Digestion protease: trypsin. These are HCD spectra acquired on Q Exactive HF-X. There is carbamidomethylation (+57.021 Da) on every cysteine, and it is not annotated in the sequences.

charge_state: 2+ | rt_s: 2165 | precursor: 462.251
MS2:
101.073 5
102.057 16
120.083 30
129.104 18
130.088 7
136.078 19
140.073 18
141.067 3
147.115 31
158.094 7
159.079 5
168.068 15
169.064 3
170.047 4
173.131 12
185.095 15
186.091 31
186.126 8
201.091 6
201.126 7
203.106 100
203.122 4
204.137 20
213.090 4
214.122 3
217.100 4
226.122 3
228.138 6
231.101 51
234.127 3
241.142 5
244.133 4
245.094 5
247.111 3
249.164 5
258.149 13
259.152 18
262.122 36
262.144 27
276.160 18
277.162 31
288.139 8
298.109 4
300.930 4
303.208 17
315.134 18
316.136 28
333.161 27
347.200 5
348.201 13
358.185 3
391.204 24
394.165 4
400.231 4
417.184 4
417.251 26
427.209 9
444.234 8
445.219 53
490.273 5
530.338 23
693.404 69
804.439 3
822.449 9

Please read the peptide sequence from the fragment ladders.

The precursor sits at m/z 462.251 with charge 2+, so the neutral mass is 922.487 Da.

Take water plus a proton (19.018) as the start and read the y series from the C-terminus:
y1 147.115: +128.097 = K
y2 204.137: +57.022 = G
y3 303.208: +99.071 = V
y4 417.251: +114.043 = N
y5 530.338: +113.087 = L/I
y6 693.404: +163.066 = Y
y7 822.449: +129.045 = E
From the last y ion up to MH+: 101.05 = T

In the b series, reading runs from the N-terminus and begins at a proton (1.007):
b2 231.101: +230.094 = a gap that could be E + T, or M + V
b3 394.165: +163.064 = Y

Spectrum assigned to TEYLNVGK (calc. 922.476 Da). The ladders do not distinguish L from I.

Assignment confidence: near certain, 99%
Peak identities:
mz,ion
203.106,a(2)
693.404,y(6)
231.101,b(2)
147.115,y(1)
417.251,y(4)
391.204,internal YLN
530.338,y(5)
204.137,y(2)
136.078,Imm-Y
129.104,y(1)-H2O
303.208,y(3)
102.057,Imm-E
822.449,y(7)
186.126,y(2)-H2O
130.088,y(1)-NH3
490.273,internal YLNV
394.165,b(3)
213.090,b(2)-H2O
804.439,y(7)-H2O